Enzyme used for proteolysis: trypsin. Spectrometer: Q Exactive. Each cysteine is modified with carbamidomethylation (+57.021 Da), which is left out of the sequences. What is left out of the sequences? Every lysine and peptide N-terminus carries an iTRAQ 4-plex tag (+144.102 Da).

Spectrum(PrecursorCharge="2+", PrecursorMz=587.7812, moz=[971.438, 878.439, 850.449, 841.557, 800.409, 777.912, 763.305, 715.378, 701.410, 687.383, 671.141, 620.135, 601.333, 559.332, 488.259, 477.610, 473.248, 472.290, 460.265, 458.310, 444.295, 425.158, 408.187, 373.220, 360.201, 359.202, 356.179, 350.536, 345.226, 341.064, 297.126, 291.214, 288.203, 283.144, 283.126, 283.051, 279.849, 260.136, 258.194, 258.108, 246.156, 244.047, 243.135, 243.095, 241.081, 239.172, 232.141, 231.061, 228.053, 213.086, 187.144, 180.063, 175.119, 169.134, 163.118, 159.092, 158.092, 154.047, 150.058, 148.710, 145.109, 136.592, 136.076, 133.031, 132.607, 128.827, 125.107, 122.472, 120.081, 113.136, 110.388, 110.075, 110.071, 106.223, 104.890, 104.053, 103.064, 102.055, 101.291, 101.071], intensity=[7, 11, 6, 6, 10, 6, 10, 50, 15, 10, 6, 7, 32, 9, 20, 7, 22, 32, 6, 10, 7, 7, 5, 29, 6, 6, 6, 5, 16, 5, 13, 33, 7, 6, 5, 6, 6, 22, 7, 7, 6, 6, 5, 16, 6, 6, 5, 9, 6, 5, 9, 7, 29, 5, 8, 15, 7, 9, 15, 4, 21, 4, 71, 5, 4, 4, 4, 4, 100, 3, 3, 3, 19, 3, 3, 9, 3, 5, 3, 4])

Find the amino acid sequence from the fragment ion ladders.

From precursor m/z 587.7812 and charge 2+, the neutral mass comes to 1173.548 Da.

Start at 1.007 (a proton) and follow the b series from the N-terminus:
b1 260.136: +259.129 = D with the terminal +144.10
b2 373.220: +113.084 = L/I
b3 472.290: +99.070 = V
b4 601.333: +129.043 = E
b5 715.378: +114.045 = N
b6 878.439: +163.061 = Y
From the final b ion to the whole peptide (MH+ minus water): 278.11 = a gap that could be D + Y, or F + M

So far the sequence reads DLVENY<gap 278.11>, with masses in place of the unread parts. Any L could be I.

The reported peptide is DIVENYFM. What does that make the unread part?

FM weighs 278.109, for the gap of 278.11.
Calculated mass 1173.550 Da; observed 1173.548 Da.

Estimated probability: 0.99
Marked peaks:
| m/z | ion |
|---|---|
| 102.055 | Imm-E |
| 104.053 | Imm-M |
| 120.081 | Imm-F |
| 136.076 | Imm-Y |
| 145.109 | cleaved tag |
| 150.058 | y1+ |
| 232.141 | a1+ |
| 260.136 | b1+ |
| 297.126 | y2+ |
| 345.226 | a2+ |
| 373.220 | b2+ |
| 444.295 | a3+ |
| 472.290 | b3+ |
| 601.333 | b4+ |
| 687.383 | a5+ |
| 715.378 | b5+ |
| 850.449 | a6+ |
| 878.439 | b6+ |